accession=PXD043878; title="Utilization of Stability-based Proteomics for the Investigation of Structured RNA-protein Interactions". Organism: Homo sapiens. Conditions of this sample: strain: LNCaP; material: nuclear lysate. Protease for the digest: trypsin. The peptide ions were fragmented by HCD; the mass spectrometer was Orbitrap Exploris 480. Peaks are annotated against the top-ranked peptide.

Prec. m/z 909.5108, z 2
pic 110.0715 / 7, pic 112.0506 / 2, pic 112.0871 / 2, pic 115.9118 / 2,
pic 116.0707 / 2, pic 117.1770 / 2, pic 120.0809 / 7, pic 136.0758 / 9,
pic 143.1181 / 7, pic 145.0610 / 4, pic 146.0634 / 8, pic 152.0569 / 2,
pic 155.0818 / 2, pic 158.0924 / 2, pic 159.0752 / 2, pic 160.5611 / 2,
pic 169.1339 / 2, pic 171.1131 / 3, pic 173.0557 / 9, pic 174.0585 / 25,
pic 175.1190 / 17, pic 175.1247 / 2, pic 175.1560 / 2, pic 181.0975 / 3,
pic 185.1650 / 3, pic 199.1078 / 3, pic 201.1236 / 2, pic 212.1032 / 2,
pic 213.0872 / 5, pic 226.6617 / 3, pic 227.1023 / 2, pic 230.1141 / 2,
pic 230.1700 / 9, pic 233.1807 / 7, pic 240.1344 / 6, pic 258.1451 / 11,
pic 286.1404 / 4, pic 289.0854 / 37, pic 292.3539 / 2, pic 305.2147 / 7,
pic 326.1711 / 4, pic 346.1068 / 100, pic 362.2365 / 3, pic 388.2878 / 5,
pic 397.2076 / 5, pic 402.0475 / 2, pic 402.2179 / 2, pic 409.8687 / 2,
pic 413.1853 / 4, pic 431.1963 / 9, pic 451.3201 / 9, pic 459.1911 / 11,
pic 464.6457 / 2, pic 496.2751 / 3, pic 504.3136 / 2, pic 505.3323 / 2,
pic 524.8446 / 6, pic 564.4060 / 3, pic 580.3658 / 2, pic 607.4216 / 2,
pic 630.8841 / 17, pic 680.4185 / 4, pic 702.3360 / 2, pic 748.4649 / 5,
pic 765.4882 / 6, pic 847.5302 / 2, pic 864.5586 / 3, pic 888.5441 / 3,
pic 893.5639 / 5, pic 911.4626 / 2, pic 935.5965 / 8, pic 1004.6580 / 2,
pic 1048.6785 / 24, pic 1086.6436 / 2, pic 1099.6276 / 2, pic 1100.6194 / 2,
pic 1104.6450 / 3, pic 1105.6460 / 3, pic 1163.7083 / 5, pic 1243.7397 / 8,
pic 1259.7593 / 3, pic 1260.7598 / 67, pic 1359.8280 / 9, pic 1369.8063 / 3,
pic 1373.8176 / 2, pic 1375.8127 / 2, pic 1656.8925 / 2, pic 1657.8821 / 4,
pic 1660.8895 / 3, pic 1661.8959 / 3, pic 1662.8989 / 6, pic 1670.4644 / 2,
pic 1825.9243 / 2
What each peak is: y1 +R (175.1190); y2 +K[TMTpro] (607.4216); y4 +GT (765.4882); y5 +V (864.5586); y6 +A (935.5965); y7 +I (1048.6785); y7²⁺ (524.8446); y8 +D (1163.7083); y9 +P (1260.7598); y9²⁺ (630.8841); y10 +V (1359.8280); y10²⁺ (680.4185); b1 +[Acetyl]-M (174.0585); b2 +D (289.0854); b3 +G (346.1068); b4 +I (459.1911); y1-NH3 (158.0924); y4-NH3 (748.4649); y5-NH3 (847.5302); y9-NH3 (1243.7397); a1 (146.0634); a4 (431.1963); internal GI-CO (143.1181); internal DG-CO (145.0610); internal GT (159.0752); internal GI (171.1131); internal DG (173.0557); internal PD (213.0872); internal VGT-H2O (240.1344); internal VGT (258.1451); internal DGI (286.1404); internal PDI (326.1711); internal PDIA (397.2076); internal PDIAV (496.2751); imm. R-NH3 (112.0871); intact tag (305.2147)
Peptide call: [Acetyl]-MDGIVPDIAVGTK[TMTpro]R [99%]
Modified residues: acetylation on the N-terminus and a TMTpro tag on K13
Chemical formula: C73[13C]7H137N19[15N]2O24S
Precursor mass error: +1.6 ppm
Explained intensity: 71%
Cleavages seen: 12 of 13
Species: Homo sapiens
Precursor neutral mass: 1817.007 Da
Order not shown by the fragments: G11-T12